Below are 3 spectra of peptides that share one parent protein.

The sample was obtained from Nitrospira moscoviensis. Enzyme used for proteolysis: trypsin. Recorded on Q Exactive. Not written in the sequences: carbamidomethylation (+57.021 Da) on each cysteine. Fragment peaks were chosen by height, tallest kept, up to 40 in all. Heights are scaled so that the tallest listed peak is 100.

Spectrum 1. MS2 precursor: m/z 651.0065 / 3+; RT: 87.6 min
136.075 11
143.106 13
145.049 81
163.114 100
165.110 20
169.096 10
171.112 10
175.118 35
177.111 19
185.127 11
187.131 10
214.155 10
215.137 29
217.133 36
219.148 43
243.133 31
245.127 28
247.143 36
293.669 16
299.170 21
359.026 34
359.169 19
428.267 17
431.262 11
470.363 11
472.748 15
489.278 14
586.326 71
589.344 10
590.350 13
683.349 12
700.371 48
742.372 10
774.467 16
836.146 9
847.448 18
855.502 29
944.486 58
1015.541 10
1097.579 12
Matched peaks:
y1 +R 175.12
y4 +SQV 489.28
y5 +P 586.33
y5(2+) 293.67
y6 +N 700.37
y7 +F 847.45
y8 +P 944.49
y8(2+) 472.75
y9 +A 1015.54
b2 +VF 247.14
b4 +LA 431.26
y6-NH3 683.35
a2 219.15
int PFN 359.17
Best candidate: VFLAFESAAAPFNPSQVR 99%

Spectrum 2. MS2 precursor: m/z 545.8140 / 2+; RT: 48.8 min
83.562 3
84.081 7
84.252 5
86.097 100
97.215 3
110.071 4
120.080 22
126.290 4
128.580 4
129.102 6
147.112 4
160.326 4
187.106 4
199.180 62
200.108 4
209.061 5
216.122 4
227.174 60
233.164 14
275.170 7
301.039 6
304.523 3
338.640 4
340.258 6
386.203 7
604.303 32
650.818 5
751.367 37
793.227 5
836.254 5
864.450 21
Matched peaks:
y1 +K 147.11
y3 +GA 275.17
y7 604.30
y8 +F 751.37
y9 +I 864.45
b2 +LL 227.17
b3 +I 340.26
y1-H2O 129.10
y4-NH3 386.20
a2 199.18
immonium K-NH3 84.08
immonium L/I 86.10
immonium F 120.08
Best candidate: LLIFGGSQGAK 99%

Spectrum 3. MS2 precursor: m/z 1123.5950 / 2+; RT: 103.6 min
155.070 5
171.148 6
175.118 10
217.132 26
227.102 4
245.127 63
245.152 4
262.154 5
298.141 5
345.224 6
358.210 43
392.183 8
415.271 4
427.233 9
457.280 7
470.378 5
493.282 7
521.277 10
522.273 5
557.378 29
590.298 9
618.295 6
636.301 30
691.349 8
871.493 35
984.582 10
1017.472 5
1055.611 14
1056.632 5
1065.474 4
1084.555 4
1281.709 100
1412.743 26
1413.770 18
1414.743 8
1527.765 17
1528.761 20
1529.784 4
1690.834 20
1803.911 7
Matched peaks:
y1 +R 175.12
y3 +VA 345.22
y5 +LV 557.38
y9 871.49
y10 +I 984.58
y11 +A 1055.61
y13 +PE 1281.71
y14 +M 1412.74
y15 +D 1527.77
y16 +Y 1690.83
y17 +L 1803.91
a2 171.15
int PF-CO 217.13
int PE 227.10
int PF 245.13
int PFL 358.21
int VPFL 457.28
int PFLYD 636.30
y15 iso1 1528.76
Best candidate: VVPFLYDMPEAIGAADLVVAR 99%

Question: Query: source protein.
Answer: UDP-N-acetylglucosamine--N-acetylmuramyl-(pentapeptide) pyrophosphoryl-undecaprenol N-acetylglucosamine transferase (murG, A0A0K2G7X5).

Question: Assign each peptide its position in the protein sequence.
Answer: VFLAFESAAAPFNPSQVR (141-158), LLIFGGSQGAK (187-197), VVPFLYDMPEAIGAADLVVAR (244-264).

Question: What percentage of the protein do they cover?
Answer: They account for 50 of the protein's 375 residues (13%).